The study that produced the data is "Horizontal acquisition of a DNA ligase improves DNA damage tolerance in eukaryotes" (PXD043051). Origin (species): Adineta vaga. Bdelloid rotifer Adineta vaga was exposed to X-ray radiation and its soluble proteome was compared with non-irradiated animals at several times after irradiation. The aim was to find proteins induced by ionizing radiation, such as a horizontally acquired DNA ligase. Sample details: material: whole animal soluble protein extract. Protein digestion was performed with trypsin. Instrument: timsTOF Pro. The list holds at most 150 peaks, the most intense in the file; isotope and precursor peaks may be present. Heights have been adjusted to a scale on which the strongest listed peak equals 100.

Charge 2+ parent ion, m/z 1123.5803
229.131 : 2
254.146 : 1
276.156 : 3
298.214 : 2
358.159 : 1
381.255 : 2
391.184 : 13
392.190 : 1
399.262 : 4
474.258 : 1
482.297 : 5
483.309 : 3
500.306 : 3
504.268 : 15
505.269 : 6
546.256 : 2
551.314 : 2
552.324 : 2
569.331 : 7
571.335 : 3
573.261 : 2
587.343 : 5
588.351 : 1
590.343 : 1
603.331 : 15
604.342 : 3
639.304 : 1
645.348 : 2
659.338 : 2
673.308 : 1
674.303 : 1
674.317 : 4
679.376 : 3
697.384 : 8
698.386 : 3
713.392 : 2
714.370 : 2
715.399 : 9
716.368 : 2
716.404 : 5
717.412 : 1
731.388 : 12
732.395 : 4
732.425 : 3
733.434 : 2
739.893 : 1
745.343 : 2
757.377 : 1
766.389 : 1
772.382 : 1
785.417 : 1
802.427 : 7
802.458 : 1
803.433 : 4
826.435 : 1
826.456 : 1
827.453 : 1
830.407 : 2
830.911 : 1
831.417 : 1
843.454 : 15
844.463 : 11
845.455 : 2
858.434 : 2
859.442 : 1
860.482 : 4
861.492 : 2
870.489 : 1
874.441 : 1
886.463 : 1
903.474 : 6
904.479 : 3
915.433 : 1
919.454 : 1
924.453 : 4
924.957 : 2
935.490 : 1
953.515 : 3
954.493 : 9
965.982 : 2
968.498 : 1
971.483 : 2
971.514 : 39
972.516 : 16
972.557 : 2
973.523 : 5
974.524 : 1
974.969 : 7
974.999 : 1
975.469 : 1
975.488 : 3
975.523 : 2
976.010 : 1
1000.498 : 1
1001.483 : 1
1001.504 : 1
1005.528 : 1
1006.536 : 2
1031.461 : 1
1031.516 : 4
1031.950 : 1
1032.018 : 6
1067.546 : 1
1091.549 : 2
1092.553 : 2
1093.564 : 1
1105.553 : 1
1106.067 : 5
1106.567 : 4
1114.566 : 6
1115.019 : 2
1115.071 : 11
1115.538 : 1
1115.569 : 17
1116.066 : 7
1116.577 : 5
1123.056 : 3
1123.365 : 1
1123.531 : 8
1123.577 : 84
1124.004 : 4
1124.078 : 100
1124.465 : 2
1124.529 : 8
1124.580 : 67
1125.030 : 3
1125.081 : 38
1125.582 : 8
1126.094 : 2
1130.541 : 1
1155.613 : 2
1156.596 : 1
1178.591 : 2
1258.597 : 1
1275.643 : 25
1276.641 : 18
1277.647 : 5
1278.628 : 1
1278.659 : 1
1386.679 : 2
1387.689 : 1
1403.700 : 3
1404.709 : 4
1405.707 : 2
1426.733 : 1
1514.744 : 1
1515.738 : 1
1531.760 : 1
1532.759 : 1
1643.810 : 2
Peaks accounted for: y2 +EK (276.156), y3 +D (391.184), y4 +L (504.268), y5 +V (603.331), y6 +Q (731.388), y7 +A (802.427), y8 +T (903.474), y10 +ST (1091.549), y11 +S (1178.591), y12 +P (1275.643), y13 +Q (1403.700), y14 +Q (1531.760), y14++ (766.389), y15++ +Q (830.407), y17++ +TS (924.453), y18++ +T (974.969), y19++ +L (1031.516), b3 +ALL (298.214), b4 +T (399.262), b5 +T (500.306), b6 +S (587.343), b7 +Q (715.399), b8 +Q (843.454), b9 +Q (971.514), b11 +PS (1155.613), b16 (1643.810), y6-H2O (713.392), y6-NH3 (714.370), y7-NH3 (785.417), y8-NH3 (886.463), y12-NH3 (1258.597), y13-NH3 (1386.679), y14-NH3 (1514.744), y14-H2O++ (757.377), y17-H2O++ (915.433), y18-H2O++ (965.982), b4-H2O (381.255), b5-H2O (482.297), b6-H2O (569.331), b7-H2O (697.384), b8-NH3 (826.435), b9-H2O (953.515), b9-NH3 (954.493), b14-H2O (1426.733), precursor-H2O++ (1114.566), precursor-NH3++ (1115.071), precursor++ (1123.577), int. LDE (358.159), y3 M+1 (392.190), y4 M+1 (505.269), b6 M+1 (588.351), b7-H2O M+1 (698.386), b7 M+1 (716.404), b7 M+2 (717.412), y6 M+1 (732.395), y7 M+1 (803.433), y15++ M+1 (830.911), y15++ M+2 (831.417), b8 M+1 (844.463), y8 M+1 (904.479), y17++ M+1 (924.957), b9 M+1 (972.516), b9 M+2 (973.523), b9 M+3 (974.524), y18++ M+1 (975.469), y19++ M+1 (1032.018), y10 M+1 (1092.553), y10 M+2 (1093.564), precursor-NH3++ M+1 (1115.569), precursor-NH3++ M+2 (1116.066), precursor-NH3++ M+3 (1116.577), precursor++ M+1 (1124.078), precursor++ M+2 (1124.580), precursor++ M+3 (1125.081), y12 M+1 (1276.641), y12 M+2 (1277.647), y12 M+3 (1278.659), y13-NH3 M+1 (1387.689), y13 M+1 (1404.709), y13 M+2 (1405.707), y14-NH3 M+1 (1515.738), y14 M+1 (1532.759)
Proposed sequence: ALLTTSQQQPSSTTAQVLDEK
Estimated probability: 99%
Runners-up: n/a
PTMs: none
Chemical formula: C94H160N26O37
Calculated mass: 2245.1438 Da
Precursor mass error: +1.0 ppm
Bond coverage: 17 of 20
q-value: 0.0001
Measured neutral mass: 2245.146 Da
Order not shown by the fragments: A1-L2, S12-T13, E20-K21